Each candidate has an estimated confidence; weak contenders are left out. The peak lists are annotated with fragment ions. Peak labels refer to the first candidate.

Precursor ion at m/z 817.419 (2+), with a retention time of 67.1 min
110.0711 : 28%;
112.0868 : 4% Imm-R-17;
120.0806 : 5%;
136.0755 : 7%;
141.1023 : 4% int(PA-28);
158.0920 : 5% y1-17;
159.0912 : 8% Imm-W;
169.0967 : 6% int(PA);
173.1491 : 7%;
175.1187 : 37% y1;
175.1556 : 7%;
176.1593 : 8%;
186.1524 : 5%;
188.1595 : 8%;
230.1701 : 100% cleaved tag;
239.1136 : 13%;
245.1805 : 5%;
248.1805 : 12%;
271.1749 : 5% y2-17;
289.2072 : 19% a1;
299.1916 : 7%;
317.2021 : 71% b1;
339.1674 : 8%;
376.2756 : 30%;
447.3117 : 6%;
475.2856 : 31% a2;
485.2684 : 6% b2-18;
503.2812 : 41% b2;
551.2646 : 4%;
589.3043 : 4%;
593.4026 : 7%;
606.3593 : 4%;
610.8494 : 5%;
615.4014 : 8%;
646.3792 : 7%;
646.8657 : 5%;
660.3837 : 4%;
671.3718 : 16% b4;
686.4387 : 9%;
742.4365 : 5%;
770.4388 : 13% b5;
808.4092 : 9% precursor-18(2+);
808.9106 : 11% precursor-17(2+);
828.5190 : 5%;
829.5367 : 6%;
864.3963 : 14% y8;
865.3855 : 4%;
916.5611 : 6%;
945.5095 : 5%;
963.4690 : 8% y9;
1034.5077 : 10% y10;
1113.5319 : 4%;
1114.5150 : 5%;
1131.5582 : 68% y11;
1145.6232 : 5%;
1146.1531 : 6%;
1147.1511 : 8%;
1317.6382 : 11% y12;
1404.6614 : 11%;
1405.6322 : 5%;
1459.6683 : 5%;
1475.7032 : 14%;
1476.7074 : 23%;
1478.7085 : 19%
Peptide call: (+229.16)-SWPAVGNC(+57.02)SSAIR
Assignment confidence: 99%
Chemical formula: C67[13C]4H113N20[15N]O21S | Calculated mass: 1632.8245 Da | Explained intensity: 59% | Cleavages seen: 6 of 12 | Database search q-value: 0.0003 | Source protein: Hemopexin (HPX, Q3SZV7) | Taxon: Bos taurus | Observed mass: 1632.823 Da

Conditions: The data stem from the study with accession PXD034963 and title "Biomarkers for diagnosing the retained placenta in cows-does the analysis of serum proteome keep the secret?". Sample species: Bos taurus. The study asked whether the serum proteome of dairy cows reveals biomarkers of retained placenta. Serum collected 12-24 h after calving from 9 cows with retained placenta and 6 with physiologic puerperium was compared by TMT-labelled LC-MS/MS, with each run holding five samples plus a pooled internal standard. Recorded for this sample: material: serum; time: 12-24 h after calving; mixed groups: retained placenta and physiologic puerperium samples plus pooled internal standard. Protein digestion was performed with trypsin. Note that the instrument was Q Exactive.